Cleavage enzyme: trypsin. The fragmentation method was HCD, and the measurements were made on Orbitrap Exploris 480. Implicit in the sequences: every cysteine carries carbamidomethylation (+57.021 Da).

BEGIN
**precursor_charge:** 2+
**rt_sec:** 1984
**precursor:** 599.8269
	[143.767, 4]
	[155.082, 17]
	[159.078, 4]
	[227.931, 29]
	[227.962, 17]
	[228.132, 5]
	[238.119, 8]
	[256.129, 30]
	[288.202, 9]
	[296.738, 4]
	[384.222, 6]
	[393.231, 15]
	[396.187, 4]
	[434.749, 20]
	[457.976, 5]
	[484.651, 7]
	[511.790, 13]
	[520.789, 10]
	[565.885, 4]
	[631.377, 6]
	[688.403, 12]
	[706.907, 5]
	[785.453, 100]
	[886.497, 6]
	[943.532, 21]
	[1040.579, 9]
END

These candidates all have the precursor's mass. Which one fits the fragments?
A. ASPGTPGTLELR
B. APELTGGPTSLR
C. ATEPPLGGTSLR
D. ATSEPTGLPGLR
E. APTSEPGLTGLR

ASPGTPGTLELR, candidate A.

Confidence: very strong
Identified fragments: 785.453 (y7); 256.129 (b3); 943.532 (y9); 434.749 (y8-H2O^2); 155.082 (PG internal); 393.231 (y7^2); 511.790 (y10-H2O^2); 688.403 (y6); 520.789 (y10^2); 1040.579 (y10); 288.202 (y2); 238.119 (b3-H2O); 886.497 (y8); 631.377 (y5); 384.222 (y7-H2O^2); 228.132 (a3); 396.187 (b5-H2O); 159.078 (b2)